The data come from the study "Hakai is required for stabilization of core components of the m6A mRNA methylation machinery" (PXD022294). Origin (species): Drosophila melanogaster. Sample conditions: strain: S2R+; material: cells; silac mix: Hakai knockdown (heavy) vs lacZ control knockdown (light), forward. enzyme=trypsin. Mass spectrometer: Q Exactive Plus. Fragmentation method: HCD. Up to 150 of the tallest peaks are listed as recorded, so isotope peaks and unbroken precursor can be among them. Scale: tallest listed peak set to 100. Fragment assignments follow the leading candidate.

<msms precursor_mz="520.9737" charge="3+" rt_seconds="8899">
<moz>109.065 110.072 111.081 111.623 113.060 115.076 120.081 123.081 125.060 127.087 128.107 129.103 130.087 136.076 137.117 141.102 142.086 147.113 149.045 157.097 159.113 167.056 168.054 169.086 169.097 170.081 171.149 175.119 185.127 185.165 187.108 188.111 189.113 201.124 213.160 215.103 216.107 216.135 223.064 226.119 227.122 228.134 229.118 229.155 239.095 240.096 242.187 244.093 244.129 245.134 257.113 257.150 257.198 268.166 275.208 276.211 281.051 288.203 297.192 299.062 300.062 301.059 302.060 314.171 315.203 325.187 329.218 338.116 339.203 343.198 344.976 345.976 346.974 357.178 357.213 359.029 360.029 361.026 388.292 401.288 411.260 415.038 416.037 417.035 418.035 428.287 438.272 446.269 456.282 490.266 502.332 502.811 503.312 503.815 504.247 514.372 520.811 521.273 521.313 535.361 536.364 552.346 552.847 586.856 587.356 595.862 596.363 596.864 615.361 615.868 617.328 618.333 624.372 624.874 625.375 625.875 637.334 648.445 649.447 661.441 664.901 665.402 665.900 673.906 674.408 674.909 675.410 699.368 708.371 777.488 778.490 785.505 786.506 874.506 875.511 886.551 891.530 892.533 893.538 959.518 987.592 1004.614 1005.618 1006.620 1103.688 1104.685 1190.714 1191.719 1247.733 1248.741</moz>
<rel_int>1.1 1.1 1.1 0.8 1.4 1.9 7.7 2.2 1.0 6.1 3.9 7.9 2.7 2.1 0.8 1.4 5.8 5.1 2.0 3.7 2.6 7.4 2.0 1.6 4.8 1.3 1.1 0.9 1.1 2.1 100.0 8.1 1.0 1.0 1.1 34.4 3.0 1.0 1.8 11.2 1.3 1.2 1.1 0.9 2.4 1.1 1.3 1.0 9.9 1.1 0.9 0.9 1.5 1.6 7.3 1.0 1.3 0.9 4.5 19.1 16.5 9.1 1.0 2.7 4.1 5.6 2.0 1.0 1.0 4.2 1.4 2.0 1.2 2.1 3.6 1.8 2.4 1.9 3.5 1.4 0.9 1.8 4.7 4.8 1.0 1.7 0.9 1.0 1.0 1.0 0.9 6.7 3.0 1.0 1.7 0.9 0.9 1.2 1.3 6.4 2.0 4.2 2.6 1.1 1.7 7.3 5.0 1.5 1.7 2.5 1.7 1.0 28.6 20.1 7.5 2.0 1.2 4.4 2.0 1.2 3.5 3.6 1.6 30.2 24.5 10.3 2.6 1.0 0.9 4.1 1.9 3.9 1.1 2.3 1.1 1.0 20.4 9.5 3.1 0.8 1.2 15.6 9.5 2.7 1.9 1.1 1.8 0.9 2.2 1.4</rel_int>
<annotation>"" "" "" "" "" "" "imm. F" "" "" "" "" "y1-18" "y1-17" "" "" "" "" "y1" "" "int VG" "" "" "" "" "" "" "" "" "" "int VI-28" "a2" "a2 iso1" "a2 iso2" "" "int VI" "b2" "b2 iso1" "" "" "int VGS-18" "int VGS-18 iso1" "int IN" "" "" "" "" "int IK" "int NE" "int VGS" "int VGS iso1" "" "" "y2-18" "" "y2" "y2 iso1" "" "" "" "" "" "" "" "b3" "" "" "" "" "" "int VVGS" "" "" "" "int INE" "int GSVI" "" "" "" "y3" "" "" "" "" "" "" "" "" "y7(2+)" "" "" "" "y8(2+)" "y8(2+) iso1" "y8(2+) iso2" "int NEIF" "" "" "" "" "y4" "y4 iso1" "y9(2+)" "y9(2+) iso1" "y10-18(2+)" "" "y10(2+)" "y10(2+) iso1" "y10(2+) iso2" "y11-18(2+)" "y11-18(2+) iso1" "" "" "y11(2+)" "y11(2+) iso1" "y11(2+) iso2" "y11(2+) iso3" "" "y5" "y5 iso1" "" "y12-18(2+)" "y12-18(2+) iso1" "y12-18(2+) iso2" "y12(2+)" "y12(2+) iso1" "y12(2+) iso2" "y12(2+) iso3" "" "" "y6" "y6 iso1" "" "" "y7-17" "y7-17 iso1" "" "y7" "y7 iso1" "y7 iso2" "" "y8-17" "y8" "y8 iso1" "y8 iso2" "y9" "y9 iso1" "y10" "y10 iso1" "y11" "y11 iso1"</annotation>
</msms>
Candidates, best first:
* DVVGSVINEIFIKK (almost certain)
PTMs: none; Theoretical neutral mass: 1559.8923 Da; Mass error: +4.5 ppm; Share of listed intensity explained: 73%; Backbone bonds with an ion: 12 of 13; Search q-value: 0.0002; Protein: Calpain-A (CalpA, Q11002); Neutral mass: 1559.899 Da